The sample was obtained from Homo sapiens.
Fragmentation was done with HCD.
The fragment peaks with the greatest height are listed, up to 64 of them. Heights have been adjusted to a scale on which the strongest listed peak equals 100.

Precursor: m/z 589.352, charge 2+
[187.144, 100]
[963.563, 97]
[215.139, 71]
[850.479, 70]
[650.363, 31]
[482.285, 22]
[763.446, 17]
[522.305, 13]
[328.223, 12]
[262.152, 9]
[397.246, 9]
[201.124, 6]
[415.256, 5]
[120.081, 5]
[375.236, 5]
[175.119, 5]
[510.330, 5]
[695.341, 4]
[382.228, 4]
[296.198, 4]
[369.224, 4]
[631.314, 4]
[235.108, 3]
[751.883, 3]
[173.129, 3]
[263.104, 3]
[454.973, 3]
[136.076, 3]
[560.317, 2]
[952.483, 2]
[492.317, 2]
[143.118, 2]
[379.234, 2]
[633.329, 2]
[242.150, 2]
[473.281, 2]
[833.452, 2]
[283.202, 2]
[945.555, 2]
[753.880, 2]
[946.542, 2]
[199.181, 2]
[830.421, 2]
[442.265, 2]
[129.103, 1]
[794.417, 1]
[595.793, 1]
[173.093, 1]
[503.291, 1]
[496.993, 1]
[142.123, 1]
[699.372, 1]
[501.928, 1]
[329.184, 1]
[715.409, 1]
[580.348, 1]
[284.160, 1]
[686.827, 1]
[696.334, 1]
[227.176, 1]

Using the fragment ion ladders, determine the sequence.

With a charge of 2+, the precursor at m/z 589.352 amounts to 1176.689 Da as a neutral molecule.

y ladder from the C-terminus, baseline water + proton = 19.018:
y1 175.119: +156.101 = R
y2 262.152: +87.033 = S
y3 375.236: +113.084 = L/I
y4 522.305: +147.069 = F
y5 650.363: +128.058 = Q
y6 763.446: +113.083 = L/I
y7 850.479: +87.033 = S
y8 963.563: +113.084 = L/I
What is left from the last y ion to MH+: 214.13 = a gap (could be L/I + T, in either order)

b series, read from the N-terminus, starting from a proton (1.007):
b2 215.139: +214.132 = a gap (could be L/I + T, in either order)
b3 328.223: +113.084 = L/I
b4 415.256: +87.033 = S

The steps fix <gap 214.132>LSLQFLSR, where a mass stands for residues that they leave open. Leu and Ile weigh the same, so both are written L.

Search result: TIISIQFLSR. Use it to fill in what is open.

214.132 Da is TI, whose residues add up to 214.132.
Whole peptide: calculated 1176.687 Da, measured 1176.689.

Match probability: 99%
Fragment ions: F immonium = 120.081, int IS-CO = 173.129, y1 = 175.119, a2 = 187.144, int II-CO = 199.181, int IS = 201.124, b2 = 215.139, int II = 227.176, int IQ = 242.150, y2 = 262.152, b3 = 328.223, int SIQ = 329.184, y3 = 375.236, y6++ = 382.228, b4-H2O = 397.246, b4 = 415.256, int ISIQ = 442.265, y8-H2O++ = 473.281, y8++ = 482.285, b5-H2O = 510.330, y4 = 522.305, prec-H2O++ = 580.348, y5 = 650.363, y6 = 763.446, y7-NH3 = 833.452, y7 = 850.479, y8-H2O = 945.555, y8-NH3 = 946.542, y8 = 963.563